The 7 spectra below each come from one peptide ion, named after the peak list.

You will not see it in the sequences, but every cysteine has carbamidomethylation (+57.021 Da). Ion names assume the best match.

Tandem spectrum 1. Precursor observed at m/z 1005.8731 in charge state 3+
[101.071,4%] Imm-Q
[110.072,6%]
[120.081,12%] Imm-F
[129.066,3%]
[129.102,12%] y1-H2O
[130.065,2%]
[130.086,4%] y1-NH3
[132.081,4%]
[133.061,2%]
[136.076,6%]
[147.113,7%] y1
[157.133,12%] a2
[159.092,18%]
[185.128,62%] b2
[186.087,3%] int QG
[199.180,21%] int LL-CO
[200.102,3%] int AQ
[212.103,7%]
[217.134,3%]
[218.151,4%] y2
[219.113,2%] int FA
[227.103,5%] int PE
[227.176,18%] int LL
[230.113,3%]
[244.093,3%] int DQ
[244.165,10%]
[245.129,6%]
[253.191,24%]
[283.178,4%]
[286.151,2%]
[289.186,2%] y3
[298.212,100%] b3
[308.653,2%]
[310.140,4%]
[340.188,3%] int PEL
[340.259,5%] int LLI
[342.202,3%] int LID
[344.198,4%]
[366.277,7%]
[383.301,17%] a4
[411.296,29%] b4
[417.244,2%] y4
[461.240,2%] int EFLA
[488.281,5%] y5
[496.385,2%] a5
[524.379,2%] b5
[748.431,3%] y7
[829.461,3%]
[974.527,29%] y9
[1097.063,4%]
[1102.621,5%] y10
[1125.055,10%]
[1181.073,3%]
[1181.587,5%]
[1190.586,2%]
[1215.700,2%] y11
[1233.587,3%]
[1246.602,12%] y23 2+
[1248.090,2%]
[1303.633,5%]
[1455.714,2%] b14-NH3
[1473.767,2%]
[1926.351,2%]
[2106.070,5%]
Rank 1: LALLIDQGSGDEFLAEQLKPELFAQAAK
Assignment confidence: very high

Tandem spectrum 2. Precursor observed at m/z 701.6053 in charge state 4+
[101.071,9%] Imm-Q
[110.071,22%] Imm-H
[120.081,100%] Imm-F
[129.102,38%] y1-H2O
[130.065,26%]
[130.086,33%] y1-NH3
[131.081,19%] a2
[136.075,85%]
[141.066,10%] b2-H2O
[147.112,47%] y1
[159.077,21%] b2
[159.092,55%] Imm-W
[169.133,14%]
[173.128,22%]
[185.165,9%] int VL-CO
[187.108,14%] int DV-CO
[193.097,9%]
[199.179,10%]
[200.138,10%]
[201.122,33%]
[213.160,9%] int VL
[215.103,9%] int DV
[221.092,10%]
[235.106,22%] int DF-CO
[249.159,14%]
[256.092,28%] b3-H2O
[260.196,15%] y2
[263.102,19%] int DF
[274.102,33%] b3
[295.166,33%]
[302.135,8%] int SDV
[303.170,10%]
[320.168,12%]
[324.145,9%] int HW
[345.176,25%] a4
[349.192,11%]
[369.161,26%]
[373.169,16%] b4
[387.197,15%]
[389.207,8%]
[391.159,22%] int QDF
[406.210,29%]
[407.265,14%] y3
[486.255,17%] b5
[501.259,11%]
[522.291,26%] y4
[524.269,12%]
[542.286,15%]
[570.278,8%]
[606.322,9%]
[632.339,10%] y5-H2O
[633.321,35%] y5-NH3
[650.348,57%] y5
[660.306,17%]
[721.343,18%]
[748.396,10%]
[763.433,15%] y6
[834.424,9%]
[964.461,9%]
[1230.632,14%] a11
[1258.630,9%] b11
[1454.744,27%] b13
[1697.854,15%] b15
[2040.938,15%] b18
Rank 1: ASDVLIAQHHWPVWGNDNIQDFIK
Assignment confidence: very high

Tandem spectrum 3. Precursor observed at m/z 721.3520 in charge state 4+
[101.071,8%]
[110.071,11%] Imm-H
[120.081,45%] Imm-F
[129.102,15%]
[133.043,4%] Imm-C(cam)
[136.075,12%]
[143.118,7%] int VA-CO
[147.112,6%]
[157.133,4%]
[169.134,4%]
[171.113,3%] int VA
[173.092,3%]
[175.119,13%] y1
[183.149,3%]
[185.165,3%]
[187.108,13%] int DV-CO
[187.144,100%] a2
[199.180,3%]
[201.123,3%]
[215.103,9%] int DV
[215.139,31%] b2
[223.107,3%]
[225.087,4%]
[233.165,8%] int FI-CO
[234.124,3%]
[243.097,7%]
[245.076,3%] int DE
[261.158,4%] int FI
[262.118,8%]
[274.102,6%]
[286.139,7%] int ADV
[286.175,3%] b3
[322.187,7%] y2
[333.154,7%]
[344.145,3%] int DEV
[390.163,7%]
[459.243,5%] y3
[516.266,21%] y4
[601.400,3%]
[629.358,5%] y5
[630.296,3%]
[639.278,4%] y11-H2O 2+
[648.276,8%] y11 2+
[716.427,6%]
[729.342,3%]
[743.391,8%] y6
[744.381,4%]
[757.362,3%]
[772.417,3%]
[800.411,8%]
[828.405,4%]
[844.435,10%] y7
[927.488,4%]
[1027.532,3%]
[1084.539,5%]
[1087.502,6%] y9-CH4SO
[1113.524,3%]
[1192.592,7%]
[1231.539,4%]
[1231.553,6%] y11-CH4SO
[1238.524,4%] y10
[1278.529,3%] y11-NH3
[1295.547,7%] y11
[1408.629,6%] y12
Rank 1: TLADVAGDKIDEVFIGSCM(ox)TNIGHFR
Assignment confidence: high

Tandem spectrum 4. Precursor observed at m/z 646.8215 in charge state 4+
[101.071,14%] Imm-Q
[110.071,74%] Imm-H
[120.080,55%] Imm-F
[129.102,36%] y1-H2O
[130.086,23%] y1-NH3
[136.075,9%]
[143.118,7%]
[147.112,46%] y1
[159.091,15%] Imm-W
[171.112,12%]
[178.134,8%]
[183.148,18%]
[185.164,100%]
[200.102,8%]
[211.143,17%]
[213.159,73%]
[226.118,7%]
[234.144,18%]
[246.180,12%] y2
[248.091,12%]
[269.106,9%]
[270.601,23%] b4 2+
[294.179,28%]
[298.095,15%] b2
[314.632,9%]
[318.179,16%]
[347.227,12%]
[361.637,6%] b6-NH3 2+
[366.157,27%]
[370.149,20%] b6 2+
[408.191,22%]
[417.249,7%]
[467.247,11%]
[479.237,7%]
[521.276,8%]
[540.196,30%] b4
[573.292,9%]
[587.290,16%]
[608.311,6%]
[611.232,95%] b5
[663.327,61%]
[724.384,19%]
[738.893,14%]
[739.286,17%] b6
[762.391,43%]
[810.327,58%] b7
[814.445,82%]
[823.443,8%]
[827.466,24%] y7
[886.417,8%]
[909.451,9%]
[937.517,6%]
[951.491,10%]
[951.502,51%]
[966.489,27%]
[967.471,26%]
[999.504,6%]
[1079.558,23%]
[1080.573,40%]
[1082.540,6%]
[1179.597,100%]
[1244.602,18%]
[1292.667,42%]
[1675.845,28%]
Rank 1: HCQNAQAVAEFLNHHPQVAWVK
Assignment confidence: high

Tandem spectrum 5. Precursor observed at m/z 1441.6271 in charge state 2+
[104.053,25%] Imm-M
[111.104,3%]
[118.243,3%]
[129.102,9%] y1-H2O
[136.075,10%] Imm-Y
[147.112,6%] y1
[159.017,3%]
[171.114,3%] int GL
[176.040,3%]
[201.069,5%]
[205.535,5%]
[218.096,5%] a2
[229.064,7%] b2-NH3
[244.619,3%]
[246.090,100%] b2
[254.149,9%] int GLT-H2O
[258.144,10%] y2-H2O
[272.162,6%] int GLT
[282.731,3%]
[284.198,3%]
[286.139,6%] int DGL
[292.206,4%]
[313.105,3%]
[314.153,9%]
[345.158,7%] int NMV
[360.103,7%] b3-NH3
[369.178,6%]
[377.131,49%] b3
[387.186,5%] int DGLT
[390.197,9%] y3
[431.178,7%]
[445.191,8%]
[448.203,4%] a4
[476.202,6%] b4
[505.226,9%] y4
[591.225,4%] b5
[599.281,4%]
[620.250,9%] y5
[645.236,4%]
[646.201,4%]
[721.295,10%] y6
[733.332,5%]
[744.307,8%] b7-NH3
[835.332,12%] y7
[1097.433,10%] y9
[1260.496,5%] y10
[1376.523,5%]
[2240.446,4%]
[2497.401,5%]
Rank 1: MNMVDGLTLGALYQDYDFNTDDNEK
Assignment confidence: very high

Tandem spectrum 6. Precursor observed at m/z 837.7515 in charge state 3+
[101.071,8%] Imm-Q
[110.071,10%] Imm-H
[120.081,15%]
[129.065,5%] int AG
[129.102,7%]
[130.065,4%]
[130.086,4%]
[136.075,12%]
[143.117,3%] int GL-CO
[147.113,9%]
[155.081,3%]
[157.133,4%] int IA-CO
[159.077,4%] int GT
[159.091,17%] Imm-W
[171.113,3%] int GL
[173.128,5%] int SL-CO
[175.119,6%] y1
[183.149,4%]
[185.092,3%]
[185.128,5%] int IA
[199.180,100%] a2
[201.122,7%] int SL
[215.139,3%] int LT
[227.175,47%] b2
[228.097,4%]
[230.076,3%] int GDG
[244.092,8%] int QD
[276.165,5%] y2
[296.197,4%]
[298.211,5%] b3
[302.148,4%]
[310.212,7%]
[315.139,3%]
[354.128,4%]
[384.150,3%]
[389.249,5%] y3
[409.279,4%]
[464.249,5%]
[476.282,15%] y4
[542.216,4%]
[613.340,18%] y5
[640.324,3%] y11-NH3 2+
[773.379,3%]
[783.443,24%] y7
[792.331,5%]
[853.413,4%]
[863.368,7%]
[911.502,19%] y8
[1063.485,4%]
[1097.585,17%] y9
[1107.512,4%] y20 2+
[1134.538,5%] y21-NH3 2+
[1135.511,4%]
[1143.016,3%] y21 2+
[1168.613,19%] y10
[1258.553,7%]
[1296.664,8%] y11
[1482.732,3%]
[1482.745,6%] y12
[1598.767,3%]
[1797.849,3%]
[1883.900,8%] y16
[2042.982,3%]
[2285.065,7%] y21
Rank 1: LIAGDGTSAQDWQAWQGLHSLTR
Assignment confidence: very high

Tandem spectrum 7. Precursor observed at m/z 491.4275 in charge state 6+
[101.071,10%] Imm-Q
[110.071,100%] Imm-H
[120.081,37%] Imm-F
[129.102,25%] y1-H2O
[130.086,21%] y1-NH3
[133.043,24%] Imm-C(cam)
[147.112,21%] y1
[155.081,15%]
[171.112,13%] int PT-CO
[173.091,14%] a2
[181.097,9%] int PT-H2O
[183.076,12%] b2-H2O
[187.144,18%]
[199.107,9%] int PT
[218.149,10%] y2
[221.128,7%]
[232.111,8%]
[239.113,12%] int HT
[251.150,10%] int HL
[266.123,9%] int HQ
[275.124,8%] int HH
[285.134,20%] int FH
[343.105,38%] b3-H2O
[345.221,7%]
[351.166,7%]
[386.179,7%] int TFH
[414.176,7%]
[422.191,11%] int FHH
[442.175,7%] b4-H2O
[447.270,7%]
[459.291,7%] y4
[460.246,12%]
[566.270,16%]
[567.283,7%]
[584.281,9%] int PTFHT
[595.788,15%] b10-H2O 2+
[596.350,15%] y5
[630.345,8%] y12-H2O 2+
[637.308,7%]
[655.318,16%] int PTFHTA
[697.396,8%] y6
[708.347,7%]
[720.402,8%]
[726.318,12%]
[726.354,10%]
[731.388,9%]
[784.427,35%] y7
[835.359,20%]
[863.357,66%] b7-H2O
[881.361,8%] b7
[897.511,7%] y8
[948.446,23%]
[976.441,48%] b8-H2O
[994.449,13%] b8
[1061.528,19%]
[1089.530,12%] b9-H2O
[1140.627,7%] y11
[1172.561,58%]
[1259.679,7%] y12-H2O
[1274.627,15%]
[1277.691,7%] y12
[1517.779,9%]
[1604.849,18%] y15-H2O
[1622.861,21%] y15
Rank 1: EACVFHHLITLPTFHTAALSTHQLAK
Assignment confidence: high

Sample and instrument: The peptides result from digestion with trypsin. Acquisition instrument: Q Exactive. Fragment m/z values are singly charged equivalents where a charge could be assigned, and as recorded otherwise.